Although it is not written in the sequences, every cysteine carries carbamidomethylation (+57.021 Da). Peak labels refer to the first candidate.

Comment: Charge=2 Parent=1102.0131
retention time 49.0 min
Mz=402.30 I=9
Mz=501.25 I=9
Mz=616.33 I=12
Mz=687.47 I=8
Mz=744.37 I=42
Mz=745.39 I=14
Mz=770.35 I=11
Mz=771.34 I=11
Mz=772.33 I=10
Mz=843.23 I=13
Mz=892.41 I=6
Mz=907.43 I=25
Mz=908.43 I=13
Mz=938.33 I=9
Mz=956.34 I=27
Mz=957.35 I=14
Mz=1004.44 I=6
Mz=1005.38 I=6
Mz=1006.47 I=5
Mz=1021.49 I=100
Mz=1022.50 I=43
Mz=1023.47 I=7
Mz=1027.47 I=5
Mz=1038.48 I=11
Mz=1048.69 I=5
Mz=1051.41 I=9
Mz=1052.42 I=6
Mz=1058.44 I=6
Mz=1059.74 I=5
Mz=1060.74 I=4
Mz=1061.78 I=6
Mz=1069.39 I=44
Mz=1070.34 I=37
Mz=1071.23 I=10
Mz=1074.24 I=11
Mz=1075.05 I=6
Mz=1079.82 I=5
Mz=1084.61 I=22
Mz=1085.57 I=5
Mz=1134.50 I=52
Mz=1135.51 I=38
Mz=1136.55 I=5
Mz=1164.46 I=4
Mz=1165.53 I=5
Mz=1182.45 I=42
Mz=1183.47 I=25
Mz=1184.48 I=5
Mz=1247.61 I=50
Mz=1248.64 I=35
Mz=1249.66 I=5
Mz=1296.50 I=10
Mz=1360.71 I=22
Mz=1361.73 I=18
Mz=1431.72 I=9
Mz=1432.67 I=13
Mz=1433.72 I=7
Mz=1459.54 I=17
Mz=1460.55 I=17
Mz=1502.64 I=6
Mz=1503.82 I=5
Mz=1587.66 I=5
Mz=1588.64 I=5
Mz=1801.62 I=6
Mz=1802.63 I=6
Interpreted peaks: y3+ at 402.30, y4+ at 501.25, y5+ at 616.33, y6+ at 687.47, y7+ at 744.37, y7+ M+1 at 745.39, b7+ at 843.23, y8+ at 907.43, y8+ M+1 at 908.43, b8-H2O+ at 938.33, b8+ at 956.34, b8+ M+1 at 957.35, y9-NH3+ at 1004.44, y9+ at 1021.49, y9+ M+1 at 1022.50, b9-H2O+ at 1051.41, b9+ at 1069.39, b9+ M+1 at 1070.34, y10+ at 1134.50, y10+ M+1 at 1135.51, b10-H2O+ at 1164.46, b10+ at 1182.45, b10+ M+1 at 1183.47, y11+ at 1247.61, y11+ M+1 at 1248.64, b11+ at 1296.50, y12+ at 1360.71, y12+ M+1 at 1361.73, y13+ at 1431.72, b12+ at 1459.54, b12+ M+1 at 1460.55, b14+ at 1587.66, b14+ M+1 at 1588.64, b16+ at 1801.62, b16+ M+1 at 1802.63
Candidates, best first:
* DCYDM[Oxidation]AALLINYGADVNLR, 99%
Molecular formula: C94H147N25O32S2; Theoretical neutral mass: 2202.0085 Da; Error: +1.4 ppm; Intensity explained: 79%; Bond coverage: 11 of 18; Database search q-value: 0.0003; Measured neutral mass: 2202.012 Da; Order not fixed by the main ion series: D1-A6, N17-R19

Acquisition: Peptides were fragmented with CID and the spectra were recorded on Orbitrap Fusion ETD. The fragment scans are low resolution (about ±0.5 m/z). These are synthetic peptides, not a digest.